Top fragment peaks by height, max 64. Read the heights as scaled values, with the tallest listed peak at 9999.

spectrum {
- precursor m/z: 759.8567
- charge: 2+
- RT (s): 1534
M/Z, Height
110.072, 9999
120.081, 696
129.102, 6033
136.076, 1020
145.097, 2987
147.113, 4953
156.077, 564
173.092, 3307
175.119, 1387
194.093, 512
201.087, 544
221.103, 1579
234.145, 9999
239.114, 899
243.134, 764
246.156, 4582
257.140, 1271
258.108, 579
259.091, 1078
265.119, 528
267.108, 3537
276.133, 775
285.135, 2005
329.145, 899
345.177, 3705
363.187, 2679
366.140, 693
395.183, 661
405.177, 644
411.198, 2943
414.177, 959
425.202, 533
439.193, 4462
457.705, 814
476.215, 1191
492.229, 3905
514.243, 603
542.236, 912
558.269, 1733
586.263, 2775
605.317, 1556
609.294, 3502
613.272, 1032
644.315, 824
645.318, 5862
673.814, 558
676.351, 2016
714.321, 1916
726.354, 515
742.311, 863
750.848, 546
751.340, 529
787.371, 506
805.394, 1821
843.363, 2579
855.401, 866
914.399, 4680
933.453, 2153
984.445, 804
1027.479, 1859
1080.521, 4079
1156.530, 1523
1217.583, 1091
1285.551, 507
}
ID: TAEHFQEAIEESK, probability 0.99
Molecular formula: C65H99N17O25 | Intensity explained: 82% | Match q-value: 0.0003 | Neutral mass: 1517.699 Da
Marked peaks:
- y1, 147.113
- y2, 234.145
- y3, 363.187
- y4, 492.229
- y5, 605.317
- y6, 676.351
- y7, 805.394
- y8, 933.453
- y9, 1080.521
- y10, 1217.583
- y10++, 609.294
- y11++, 673.814
- b2, 173.092
- b4, 439.193
- b5, 586.263
- b6, 714.321
- b7, 843.363
- b8, 914.399
- b8++, 457.705
- b9, 1027.479
- b9++, 514.243
- b10, 1156.530
- y1-H2O, 129.102
- y3-H2O, 345.177
- a2, 145.097
- a4, 411.198
- a5, 558.269
- p-H2O++, 750.848
- p-NH3++, 751.340
- AE internal, 201.087
- EH-CO internal, 239.114
- IE internal, 243.134
- HF-CO internal, 257.140
- QE internal, 258.108
- EE internal, 259.091
- EH internal, 267.108
- FQ internal, 276.133
- HF internal, 285.135
- QEA internal, 329.145
- FQE internal, 405.177
- EHF internal, 414.177
- FQEA internal, 476.215
- EHFQ internal, 542.236
- immonium H, 110.072
- immonium F, 120.081

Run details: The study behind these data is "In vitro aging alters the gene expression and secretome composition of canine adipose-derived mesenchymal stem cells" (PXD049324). The material is from Canis lupus familiaris. Conditions of this sample: strain: adipose-derived mesenchymal stem cells; material: secretome (conditioned culture medium); health: healthy donor; medium: serum-free DMEM low glucose, 48 h; extract: TCA/deoxycholate protein precipitation, trypsin digest. Digest: trypsin. Data were collected on Q Exactive Plus.